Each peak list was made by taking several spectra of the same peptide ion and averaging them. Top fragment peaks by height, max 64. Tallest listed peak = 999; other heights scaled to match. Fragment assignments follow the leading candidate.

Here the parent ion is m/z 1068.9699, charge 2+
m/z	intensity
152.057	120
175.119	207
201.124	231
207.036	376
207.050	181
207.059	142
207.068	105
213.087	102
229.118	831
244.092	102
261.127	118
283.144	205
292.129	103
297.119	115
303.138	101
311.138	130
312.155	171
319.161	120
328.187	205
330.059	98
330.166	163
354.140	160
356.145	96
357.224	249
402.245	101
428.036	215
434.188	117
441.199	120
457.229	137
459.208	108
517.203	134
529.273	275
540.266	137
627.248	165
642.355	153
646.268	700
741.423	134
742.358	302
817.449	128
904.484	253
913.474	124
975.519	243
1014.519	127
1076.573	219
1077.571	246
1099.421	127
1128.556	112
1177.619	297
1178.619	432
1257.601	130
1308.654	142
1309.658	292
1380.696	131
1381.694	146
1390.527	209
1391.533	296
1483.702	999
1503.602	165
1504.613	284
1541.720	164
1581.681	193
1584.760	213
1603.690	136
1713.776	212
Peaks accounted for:
175.119: y1
402.245: y3
817.449: y8
904.484: y9
975.519: y10
1076.573: y11
1177.619: y12
1308.654: y13
311.138: b2
283.144: a2
1077.571: y11 isotope
1178.619: y12 isotope
Peptide: FYN[Deamidated]GDC[Carbamidomethyl]AMTTASSGSLANIR, probability 0.90
Elemental formula: C88H137N25O33S2 | Calculated mass: 2135.9252 Da | Bond coverage: 9 of 19 | Protein: sn-glycerol-3-phosphate-binding periplasmic protein UgpB (ugpB, P0AG80) | Organism: Escherichia coli | Residues the ladder does not order: F1-Y2, N3-A7, S13-A17, N18-I19

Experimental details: Sample source (organism): Escherichia coli. Fragmentation by HCD.